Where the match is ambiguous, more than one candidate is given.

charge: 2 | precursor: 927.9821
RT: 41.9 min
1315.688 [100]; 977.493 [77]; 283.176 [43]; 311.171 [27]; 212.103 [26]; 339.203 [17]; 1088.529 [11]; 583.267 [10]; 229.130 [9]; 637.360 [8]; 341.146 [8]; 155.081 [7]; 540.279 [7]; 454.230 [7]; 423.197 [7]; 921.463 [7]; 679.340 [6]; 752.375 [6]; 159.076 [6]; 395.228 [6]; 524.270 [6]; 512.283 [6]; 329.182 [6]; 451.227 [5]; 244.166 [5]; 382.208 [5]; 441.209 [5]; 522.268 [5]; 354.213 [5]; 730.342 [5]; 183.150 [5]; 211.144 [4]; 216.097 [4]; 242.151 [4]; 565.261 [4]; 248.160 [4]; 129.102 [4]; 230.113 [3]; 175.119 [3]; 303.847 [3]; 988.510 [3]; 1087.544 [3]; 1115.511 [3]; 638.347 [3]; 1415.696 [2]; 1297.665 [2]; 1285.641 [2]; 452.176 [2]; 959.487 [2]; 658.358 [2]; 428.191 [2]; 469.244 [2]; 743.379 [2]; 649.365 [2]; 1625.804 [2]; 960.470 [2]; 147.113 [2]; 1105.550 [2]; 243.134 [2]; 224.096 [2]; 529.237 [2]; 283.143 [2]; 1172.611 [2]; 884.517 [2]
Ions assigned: 147.113 = y1 +K, 248.160 = y2 +T, 395.228 = y3 +F, 524.270 = y4 +E, 637.360 = y5 +L, 752.375 = y6 +D, 977.493 = y8 +PQ, 1105.550 = y9 +Q, 1315.688 = y11 +PL, 159.076 = b2 +SA, 230.113 = b3 +A, 441.209 = b6 +PGG, 540.279 = b7 +V, 129.102 = y1-H2O, 959.487 = y8-H2O, 960.470 = y8-NH3, 1087.544 = y9-H2O, 1088.529 = y9-NH3, 212.103 = b3-H2O, 423.197 = b6-H2O, 522.268 = b7-H2O, 512.283 = a7, 155.081 = int PG, 183.150 = int PL-CO, 211.144 = int PL, 242.151 = int LQ, 243.134 = int LE, 311.171 = int PGGV, 339.203 = int PLQ, 341.146 = int PQD, 454.230 = int PQDL, 583.267 = int PQDLE, 679.340 = int PLQPQD, 730.342 = int PQDLEF
First choice: SAAPGGVPLQPQDLEFTK
Confidence in the match: very high, 99%
Alternatives: nothing close
Mods: none | Theoretical neutral mass: 1853.9523 Da | Bonds covered: 12 of 17 | Organism: Mus musculus | Precursor neutral mass: 1853.950 Da | Stretches of unproven order: S1-A2, P4-G6, P8-L9, P11-Q12

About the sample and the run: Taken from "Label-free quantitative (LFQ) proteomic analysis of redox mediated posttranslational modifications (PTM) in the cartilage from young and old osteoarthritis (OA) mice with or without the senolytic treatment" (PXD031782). The analysed material came from Mus musculus. Sample conditions: strain: C57BL/6; material: knee joint cartilage; health: osteoarthritis (anterior cruciate ligament transection). The enzyme used for digestion was trypsin. Acquired on Q Exactive HF.